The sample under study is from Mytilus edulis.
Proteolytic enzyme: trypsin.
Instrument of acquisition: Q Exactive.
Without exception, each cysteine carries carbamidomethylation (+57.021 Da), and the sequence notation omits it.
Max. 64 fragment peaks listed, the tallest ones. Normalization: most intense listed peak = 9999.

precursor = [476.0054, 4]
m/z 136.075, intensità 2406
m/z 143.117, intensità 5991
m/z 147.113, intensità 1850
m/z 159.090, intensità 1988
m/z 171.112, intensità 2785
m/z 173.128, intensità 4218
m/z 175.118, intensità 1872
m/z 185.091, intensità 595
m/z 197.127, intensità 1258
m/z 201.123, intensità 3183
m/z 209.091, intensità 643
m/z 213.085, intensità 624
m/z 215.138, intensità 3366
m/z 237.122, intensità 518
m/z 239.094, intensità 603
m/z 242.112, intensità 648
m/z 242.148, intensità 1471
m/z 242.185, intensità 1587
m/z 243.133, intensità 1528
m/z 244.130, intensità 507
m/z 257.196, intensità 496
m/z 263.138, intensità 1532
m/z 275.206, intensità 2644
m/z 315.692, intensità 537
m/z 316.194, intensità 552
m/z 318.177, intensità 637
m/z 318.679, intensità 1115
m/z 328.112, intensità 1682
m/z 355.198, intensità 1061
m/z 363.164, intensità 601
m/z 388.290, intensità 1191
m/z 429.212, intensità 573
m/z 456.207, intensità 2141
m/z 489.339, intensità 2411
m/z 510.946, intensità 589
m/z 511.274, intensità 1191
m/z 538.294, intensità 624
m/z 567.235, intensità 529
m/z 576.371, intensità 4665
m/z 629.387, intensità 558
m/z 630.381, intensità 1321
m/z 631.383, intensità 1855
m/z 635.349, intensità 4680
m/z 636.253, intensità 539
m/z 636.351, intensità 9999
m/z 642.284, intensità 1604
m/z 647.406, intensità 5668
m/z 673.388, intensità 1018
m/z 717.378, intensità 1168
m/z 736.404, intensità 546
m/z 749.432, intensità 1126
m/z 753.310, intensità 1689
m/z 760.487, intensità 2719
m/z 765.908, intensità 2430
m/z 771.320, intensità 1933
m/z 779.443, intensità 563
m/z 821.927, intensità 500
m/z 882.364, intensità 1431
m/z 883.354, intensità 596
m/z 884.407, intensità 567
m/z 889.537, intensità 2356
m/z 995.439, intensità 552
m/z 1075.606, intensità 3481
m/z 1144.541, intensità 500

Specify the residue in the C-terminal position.
The residue is lysine (K).

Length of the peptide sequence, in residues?
17 residues in total.

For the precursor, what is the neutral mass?
By the relation M = (m/z − 1.00728) × 4, M is 1899.992 Da.

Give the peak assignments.
147.113 is y1, 159.090 is immonium W, 242.148 is b3, 257.196 is y2-H2O, 275.206 is y2, 315.692 is y6-NH3(2+), 328.112 is internal PDD, 388.290 is y3, 429.212 is internal WEL, 456.207 is internal PDDK, 489.339 is y4, 510.946 is y13(3+), 576.371 is y5, 629.387 is y6-H2O, 630.381 is y6-NH3, 642.284 is internal PDDKW, 647.406 is y6, 717.378 is y12(2+), 760.487 is y7, 765.908 is y13(2+), 821.927 is y14-NH3(2+), 889.537 is y8, 995.439 is b9-NH3, 1075.606 is y9

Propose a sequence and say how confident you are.
- AGLEPDDKWELASTLKK - high, 99%

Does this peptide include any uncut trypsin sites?
After K8 and K16; 2 in total.

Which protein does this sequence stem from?
Signal peptidase complex subunit 2 (MEDL_27263, A0A8S3RX54), residues 114 to 130.

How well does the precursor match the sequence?
The computed m/z is 476.0058; the error is therefore -0.9 ppm.

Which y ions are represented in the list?
y1, y2, y3, y4, y5, y6, y7, y8, y9, y12 and y13.